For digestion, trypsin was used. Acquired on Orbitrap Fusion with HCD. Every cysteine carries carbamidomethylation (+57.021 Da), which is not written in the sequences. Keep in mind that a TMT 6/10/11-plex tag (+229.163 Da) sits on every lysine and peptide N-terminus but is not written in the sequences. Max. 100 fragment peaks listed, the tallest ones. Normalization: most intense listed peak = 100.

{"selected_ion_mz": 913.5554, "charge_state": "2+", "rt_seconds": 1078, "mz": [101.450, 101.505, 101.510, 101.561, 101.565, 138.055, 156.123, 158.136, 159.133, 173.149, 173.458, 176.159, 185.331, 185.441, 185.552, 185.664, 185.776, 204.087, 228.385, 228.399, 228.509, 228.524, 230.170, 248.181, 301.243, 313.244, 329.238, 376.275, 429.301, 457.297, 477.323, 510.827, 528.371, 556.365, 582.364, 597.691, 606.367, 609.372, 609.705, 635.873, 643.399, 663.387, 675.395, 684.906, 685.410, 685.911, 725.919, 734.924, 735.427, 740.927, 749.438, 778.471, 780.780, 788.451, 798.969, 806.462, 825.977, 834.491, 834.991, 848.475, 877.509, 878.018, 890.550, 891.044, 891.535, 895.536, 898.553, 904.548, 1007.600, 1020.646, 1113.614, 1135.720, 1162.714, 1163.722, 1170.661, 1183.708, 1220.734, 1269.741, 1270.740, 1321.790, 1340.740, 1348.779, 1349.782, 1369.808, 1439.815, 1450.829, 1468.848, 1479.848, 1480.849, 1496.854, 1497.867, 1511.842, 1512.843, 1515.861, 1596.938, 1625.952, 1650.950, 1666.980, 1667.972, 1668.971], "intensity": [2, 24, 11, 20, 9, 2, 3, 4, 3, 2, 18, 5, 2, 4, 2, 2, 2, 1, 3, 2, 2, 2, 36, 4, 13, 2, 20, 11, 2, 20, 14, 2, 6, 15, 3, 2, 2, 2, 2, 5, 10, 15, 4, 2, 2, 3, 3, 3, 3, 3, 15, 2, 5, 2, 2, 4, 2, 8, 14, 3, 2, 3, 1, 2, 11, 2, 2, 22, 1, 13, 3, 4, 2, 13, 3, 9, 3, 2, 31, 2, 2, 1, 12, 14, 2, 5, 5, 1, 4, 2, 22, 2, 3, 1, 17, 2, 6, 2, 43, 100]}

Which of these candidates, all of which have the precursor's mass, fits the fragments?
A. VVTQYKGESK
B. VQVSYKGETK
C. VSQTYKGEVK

B = VQVSYKGETK.

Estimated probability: 99%
Peak identities: {"y1": 376.275, "y2": 477.323, "y3": 606.367, "y4": 663.387, "y5": 1020.646, "y5²⁺": 510.827, "y6": 1183.708, "y7": 1270.740, "y7²⁺": 635.873, "y8": 1369.808, "y8²⁺": 685.410, "y9": 1497.867, "y9²⁺": 749.438, "b1": 329.238, "b2": 457.297, "b3": 556.365, "b4": 643.399, "b5": 806.462, "b6": 1163.722, "b6²⁺": 582.364, "b7": 1220.734, "b8": 1349.782, "b8²⁺": 675.395, "b9": 1450.829, "b9²⁺": 725.919, "y9-H2O": 1479.848, "y9-NH3": 1480.849, "y9-NH3²⁺": 740.927, "b5-H2O": 788.451, "a1": 301.243, "a2": 429.301, "a3": 528.371, "a5": 778.471, "a6": 1135.720, "a8": 1321.790, "precursor-H2O²⁺": 904.548, "cleaved tag": 230.170, "y8²⁺ 13C": 685.911}